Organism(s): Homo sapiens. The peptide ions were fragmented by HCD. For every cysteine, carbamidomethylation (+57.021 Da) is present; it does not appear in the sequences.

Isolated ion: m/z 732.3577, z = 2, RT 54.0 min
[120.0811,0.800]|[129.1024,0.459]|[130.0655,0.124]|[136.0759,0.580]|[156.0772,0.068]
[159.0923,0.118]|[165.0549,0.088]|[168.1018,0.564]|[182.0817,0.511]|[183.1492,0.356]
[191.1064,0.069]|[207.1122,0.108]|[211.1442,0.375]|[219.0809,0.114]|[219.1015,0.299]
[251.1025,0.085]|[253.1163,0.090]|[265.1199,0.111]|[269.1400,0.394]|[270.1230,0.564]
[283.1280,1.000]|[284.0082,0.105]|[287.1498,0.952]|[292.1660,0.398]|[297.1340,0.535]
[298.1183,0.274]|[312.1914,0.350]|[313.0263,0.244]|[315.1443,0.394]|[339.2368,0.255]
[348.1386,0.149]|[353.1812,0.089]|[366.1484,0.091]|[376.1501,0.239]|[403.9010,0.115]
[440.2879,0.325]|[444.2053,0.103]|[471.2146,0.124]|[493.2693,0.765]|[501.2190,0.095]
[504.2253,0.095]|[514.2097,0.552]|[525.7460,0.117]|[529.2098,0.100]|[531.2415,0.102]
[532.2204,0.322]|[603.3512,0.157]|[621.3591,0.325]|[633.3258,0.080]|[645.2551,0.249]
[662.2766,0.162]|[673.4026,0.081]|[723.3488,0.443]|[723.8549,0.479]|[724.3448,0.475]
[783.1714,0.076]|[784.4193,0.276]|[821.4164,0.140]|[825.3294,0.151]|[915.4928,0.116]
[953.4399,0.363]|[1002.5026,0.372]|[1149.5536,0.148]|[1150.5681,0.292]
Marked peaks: imm F = 120.08, imm Y = 136.08, imm W = 159.09, y1 = 182.08, internal PI-CO = 183.15, internal PI = 211.14, internal SM = 219.08, y2-H2O = 265.12, y2 = 283.13, a2 = 287.15, internal YK = 292.17, b2-H2O = 297.13, b2-NH3 = 298.12, internal PIT = 312.19, b2 = 315.14, internal KPI = 339.24, internal FSM-H2O = 348.14, internal FSM = 366.15, internal KPIT = 440.29, b3-H2O = 444.21, y4 = 493.27, b8-H2O^2 = 525.75, internal FSMY = 529.21, b4-H2O = 531.24, b4-NH3 = 532.22, y5-H2O = 603.35, y5 = 621.36, b5-H2O = 662.28, p-H2O^2 = 723.35, p-NH3^2 = 723.85, y6 = 784.42, b6-H2O = 825.33, b7-H2O = 953.44, y8 = 1002.50, y9 = 1149.55
Likeliest peptide: QWFSMYKPITY
Reliability: high
Competing matches: n/a
Mods: none
Theoretical neutral mass: 1462.6955 Da
Precursor error: +3.6 ppm
Matched intensity: 67%
Cleavages seen: 7 of 10
Protein: Tubulin polyglutamylase complex subunit 2 (TPGS2, Q68CL5)
Protein positions: 220-230
Organism: Homo sapiens
Residues whose order the peaks leave open: Q1-W2, S4-M5, P8-I9